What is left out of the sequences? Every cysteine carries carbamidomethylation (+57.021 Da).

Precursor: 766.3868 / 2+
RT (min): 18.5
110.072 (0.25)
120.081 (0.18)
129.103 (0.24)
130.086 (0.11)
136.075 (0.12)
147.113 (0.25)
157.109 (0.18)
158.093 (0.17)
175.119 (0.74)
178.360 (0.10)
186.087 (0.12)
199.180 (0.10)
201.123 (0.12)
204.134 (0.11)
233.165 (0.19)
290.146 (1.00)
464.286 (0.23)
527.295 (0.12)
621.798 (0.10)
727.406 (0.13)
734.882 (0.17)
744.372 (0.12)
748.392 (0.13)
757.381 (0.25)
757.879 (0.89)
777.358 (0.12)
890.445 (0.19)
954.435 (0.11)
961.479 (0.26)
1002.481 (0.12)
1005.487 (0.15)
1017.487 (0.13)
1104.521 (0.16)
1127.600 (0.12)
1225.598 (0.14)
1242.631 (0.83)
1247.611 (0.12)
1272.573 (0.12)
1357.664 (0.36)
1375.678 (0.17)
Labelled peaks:
y1 +R: 175.119
y2 +D: 290.146
y9: 1005.487
y11 +IE: 1247.611
y12 +Q: 1375.678
b4: 527.295
b6 +SI: 727.406
b10: 1127.600
b11 +D: 1242.631
b12 +D: 1357.664
y1-18: 157.109
y1-17: 158.093
b11-17: 1225.598
parent-18(2+): 757.381
parent-17(2+): 757.879
internal SI: 201.123
Top hit: RQIESILTGEDDR
Assignment confidence: 99%
Modifications: none
Explained intensity: 59%
Bond coverage: 7 of 12
Protein: Phospho-2-dehydro-3-deoxyheptonate aldolase (VC_1507, Q9KRX6)

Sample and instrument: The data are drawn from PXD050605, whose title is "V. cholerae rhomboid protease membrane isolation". The origin of the sample is Vibrio cholerae O1 biovar El Tor str. N16961. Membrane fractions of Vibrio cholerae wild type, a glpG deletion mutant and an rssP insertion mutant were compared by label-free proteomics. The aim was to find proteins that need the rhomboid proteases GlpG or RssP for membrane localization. Enzyme used for proteolysis: trypsin. These spectra were measured on Orbitrap Fusion Lumos.